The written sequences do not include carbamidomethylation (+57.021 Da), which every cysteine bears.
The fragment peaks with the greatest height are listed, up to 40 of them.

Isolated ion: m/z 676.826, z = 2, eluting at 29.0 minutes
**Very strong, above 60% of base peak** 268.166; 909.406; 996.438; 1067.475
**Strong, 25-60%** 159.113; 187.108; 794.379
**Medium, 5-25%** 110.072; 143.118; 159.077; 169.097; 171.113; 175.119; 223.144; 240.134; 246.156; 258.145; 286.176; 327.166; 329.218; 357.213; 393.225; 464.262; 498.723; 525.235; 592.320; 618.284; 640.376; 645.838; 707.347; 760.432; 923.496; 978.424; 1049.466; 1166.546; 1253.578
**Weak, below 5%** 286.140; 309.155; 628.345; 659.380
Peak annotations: 996.44 [y9+]; 1067.48 [y10+]; 268.17 [b3-H2O+]; 909.41 [y8+]; 187.11 [b2+]; 794.38 [y7+]; 159.11 [a2+]; 592.32 [y5+]; 286.18 [b3+]; 258.15 [internal-SVA]; 498.72 [y9++]; 1166.55 [y11+]; 143.12 [internal-VA-CO]; 175.12 [y1+]; 707.35 [y6+]; 171.11 [internal-VA]; 246.16 [y2+]; 169.10 [b2-H2O+]; 357.21 [b4+]; 464.26 [y4+]; 393.23 [y3+]; 1049.47 [y10-H2O+]; 1253.58 [y12+]; 240.13 [internal-SVA-H2O]; 329.22 [a4+]; 978.42 [y9-H2O+]; 618.28 [y12-H2O++]; 525.24 [y10-H2O++]; 159.08 [internal-AS]
Ranked matches:
* VSVASN[Deamidated]SDQAFAR, high, 99%
Modifications: deamidation on N6; Cleavages seen: 12 of 12; Protein: Response regulator (pilH, Q0KDN6); Residues: 31-43; Observed mass: 1351.637 Da

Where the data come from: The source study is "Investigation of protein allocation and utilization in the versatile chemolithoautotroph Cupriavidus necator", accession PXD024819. This one is from Cupriavidus necator H16. Sample conditions: strain: H16 (DSM 428); genome: GCA_000009285.2; material: whole cells; setting: chemostat steady state; medium: minimal medium, ammonium limitation (fructose carbon source); dilution rate: 0.20 per hour. The digest was prepared with trypsin. Tandem mass spectra were obtained on Q Exactive HF by means of HCD fragmentation.